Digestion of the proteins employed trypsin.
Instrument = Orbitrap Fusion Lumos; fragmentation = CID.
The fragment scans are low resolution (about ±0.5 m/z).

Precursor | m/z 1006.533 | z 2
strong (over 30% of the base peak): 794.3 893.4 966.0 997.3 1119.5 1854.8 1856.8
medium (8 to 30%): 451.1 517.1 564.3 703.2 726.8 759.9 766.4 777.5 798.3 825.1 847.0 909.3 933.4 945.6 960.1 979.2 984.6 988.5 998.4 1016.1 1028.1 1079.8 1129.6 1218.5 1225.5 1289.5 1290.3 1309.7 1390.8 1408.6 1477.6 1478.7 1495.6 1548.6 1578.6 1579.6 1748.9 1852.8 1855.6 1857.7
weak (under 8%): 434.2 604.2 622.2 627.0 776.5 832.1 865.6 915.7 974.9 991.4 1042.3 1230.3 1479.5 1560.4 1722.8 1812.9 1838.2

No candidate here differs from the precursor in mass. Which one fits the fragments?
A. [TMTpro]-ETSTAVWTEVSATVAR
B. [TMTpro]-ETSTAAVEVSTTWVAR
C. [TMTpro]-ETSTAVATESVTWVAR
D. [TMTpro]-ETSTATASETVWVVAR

A, that is, [TMTpro]-ETSTAVWTEVSATVAR.

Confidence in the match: almost certain, 99%
Fragment assignments:
434.2 b1
517.1 y5 or b2-H2O
622.2 b3
703.2 y7
766.4 a5
776.5 b5-H2O
794.3 b5
865.6 a6
893.4 b6
933.4 y9
997.3 prec-H2O++
1119.5 y10
1218.5 y11
1289.5 y12
1309.7 b9
1390.8 y13 or b10-H2O
1408.6 b10
1477.6 y14
1478.7 y14 M+1
1495.6 b11
1548.6 b12-H2O
1578.6 y15
1579.6 y15 M+1
1748.9 b14-H2O